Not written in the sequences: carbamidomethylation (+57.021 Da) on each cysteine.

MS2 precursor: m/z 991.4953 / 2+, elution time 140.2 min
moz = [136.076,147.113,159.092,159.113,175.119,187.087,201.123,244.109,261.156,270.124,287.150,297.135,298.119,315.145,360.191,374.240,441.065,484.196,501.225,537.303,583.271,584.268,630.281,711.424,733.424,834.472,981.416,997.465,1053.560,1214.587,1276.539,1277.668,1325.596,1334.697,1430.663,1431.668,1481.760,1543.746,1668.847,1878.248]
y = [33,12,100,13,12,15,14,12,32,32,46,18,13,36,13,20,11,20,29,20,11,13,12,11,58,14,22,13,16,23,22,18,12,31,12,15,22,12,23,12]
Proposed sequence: QWWFGGGTDLTPVYINK
Probability: 99%
Next best: nothing close
Modified residues: none
Elemental formula: C95H132N22O25
Mass error: +1.3 ppm
Share of listed intensity explained: 63%
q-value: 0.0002
Protein match: Oxygen-dependent coproporphyrinogen-III oxidase, mitochondrial (CPOX, A0A671YYS3)
Protein positions: 276-292
Peak annotations: W immonium at 159.092 | y6 at 733.424 | a2 at 287.150 | b2 at 315.145 | Y immonium at 136.076 | y2 at 261.156 | y13 at 1334.697 | b3 at 501.225 | y14 at 1481.760 | y3 at 374.240 | b3-NH3 at 484.196 | y4 at 537.303 | y12 at 1277.668 | b2-H2O at 297.135 | y7 at 834.472 | int PVY at 360.191 | b2-NH3 at 298.119 | y1 at 147.113 | b4-H2O at 630.281

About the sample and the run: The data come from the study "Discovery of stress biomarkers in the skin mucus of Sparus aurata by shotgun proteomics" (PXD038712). The biological source of the sample is Sparus aurata. Recorded for this sample: material: skin mucus; treatment: hypoxia. Proteins were cut into peptides with trypsin. The peptides were measured on Q Exactive.